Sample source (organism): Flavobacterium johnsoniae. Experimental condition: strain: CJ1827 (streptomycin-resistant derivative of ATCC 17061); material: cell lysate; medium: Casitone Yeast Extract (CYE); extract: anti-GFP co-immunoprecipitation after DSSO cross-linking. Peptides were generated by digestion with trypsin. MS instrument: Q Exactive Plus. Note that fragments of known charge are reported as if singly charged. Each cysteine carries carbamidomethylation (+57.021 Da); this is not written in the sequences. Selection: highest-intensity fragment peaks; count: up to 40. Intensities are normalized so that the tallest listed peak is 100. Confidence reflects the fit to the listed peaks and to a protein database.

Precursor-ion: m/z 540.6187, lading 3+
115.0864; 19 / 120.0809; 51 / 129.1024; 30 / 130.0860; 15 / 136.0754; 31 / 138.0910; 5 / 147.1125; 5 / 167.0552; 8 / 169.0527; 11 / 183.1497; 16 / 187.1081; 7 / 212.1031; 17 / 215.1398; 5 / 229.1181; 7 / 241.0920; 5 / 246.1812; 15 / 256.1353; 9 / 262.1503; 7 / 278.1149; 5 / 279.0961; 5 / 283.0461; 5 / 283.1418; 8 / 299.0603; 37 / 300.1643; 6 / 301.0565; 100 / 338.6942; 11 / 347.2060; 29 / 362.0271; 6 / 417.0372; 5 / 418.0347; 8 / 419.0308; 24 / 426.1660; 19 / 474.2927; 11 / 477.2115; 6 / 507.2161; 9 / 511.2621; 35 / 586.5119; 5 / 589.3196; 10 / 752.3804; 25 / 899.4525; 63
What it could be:
- GKNPNPLFYDVEVK (prob. 0.99)
Mods: none
Elemental formula: C75H114N18O22
Calculated monoisotopic mass: 1618.8355 Da
Precursor mass error: -0.8 ppm
Matched intensity: 52%
Bonds covered: 8 of 13
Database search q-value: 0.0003
Protein: Candidate alpha-L-fucosidase Glycoside hydrolase family 95 (Fjoh_4083, A5FCI4)
Location: 767-780
Taxon: Flavobacterium johnsoniae
Order taken from the database: G1-N3, P4-N5, P6-L7, V11-E12
Annotated peaks: {"147.11": "y1", "246.18": "y2", "474.29": "y4", "589.32": "y5", "752.38": "y6", "899.45": "y7", "300.16": "b3", "511.26": "b5", "256.14": "b5++", "129.10": "y1-H2O", "130.09": "y1-NH3", "283.14": "b3-NH3", "212.10": "NP internal", "229.12": "VE internal", "279.10": "YD internal", "426.17": "FYD internal", "120.08": "F immonium", "136.08": "Y immonium"}